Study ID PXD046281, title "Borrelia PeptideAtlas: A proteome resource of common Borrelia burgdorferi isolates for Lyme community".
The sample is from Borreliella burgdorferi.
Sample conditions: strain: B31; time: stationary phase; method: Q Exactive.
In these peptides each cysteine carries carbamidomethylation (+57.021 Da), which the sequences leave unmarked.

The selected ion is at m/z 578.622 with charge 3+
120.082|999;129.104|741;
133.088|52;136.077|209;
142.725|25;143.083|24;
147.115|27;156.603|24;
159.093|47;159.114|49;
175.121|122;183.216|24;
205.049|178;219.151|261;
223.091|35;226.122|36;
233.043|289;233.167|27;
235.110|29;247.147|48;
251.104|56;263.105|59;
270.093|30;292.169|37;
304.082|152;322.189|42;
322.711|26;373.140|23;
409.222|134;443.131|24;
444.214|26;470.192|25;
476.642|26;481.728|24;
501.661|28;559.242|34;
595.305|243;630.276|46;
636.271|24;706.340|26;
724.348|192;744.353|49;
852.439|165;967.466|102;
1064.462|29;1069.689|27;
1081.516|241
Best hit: VFDYKNN(deam)KEWSFR - 0.90 or VFDYKN(deam)NKEWSFR - 0.05
The site of the modification is ambiguous.
Mods: deamidation on N7; Elemental formula: C81H112N20O23; Explained intensity: 58%; Bonds covered: 9 of 12; Residues whose order the peaks leave open: V1-F2, D3-K5
Peak identities (best match): [(120.082, "imm F"), (136.077, "imm Y"), (159.093, "imm W"), (175.121, "y1"), (219.151, "a2"), (235.110, "int. SF"), (247.147, "b2"), (263.105, "int. FD"), (292.169, "int. YK"), (322.189, "y2"), (409.222, "y3"), (595.305, "y4"), (706.340, "y5-H2O"), (724.348, "y5"), (744.353, "y11^2"), (852.439, "y6"), (967.466, "y7"), (1081.516, "y8")]